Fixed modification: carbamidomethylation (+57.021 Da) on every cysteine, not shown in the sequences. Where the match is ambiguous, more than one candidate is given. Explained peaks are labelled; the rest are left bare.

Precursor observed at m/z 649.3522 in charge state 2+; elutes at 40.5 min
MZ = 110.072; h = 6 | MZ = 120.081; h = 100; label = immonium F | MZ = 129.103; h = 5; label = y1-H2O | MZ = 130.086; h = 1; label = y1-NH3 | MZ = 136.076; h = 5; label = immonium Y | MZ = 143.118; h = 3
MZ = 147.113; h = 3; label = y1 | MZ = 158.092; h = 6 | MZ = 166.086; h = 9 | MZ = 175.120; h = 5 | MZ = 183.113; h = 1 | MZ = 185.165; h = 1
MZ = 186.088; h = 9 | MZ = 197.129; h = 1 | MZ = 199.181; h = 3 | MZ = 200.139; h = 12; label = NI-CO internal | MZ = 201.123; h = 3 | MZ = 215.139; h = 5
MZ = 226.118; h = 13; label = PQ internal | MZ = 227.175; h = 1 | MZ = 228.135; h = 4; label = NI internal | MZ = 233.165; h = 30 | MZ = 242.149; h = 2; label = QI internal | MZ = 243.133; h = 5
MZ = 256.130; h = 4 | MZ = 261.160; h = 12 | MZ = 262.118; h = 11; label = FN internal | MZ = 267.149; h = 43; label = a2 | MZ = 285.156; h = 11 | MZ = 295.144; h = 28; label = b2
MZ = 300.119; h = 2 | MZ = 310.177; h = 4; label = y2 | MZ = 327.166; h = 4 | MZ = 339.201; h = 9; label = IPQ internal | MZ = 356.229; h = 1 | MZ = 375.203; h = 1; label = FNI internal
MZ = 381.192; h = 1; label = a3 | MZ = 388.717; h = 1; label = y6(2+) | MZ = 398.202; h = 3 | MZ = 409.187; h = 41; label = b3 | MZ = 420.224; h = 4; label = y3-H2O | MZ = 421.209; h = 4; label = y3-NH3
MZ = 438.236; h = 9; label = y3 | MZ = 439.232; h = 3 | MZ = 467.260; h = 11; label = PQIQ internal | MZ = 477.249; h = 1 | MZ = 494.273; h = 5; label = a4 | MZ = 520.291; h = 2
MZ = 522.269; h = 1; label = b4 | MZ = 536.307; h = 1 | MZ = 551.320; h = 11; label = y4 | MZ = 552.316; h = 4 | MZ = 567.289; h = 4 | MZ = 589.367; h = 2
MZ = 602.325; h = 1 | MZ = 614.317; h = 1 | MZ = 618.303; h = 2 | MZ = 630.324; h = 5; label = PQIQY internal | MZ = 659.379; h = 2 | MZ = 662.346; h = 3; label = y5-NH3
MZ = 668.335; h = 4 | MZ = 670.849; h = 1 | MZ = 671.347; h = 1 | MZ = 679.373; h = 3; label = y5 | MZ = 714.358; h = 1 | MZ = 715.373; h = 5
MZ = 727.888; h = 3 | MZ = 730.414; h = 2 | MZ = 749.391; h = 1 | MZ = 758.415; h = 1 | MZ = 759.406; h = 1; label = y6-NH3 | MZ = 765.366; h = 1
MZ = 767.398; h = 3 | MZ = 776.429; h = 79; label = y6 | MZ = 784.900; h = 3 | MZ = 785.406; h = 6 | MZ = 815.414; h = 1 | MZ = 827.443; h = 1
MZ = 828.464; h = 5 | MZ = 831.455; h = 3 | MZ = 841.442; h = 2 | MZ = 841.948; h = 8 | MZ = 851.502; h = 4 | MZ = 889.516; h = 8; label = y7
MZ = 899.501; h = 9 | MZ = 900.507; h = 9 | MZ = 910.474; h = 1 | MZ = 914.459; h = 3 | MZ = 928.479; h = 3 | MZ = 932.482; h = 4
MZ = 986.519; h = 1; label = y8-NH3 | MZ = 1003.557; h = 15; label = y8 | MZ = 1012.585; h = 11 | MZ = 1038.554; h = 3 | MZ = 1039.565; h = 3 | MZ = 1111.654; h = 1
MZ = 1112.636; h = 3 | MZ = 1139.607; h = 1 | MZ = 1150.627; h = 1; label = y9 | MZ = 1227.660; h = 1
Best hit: FFNIPQIQYK, 0.99
Mods: none
Formula: C64H92N14O15
Matched intensity: 63%
Protein match: Small ribosomal subunit protein mS25 (MRPS25, P82663)
Location: 49-58
Organism: Homo sapiens
Precursor neutral mass: 1296.690 Da

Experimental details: Sample species: Homo sapiens. Fragmentation method: HCD.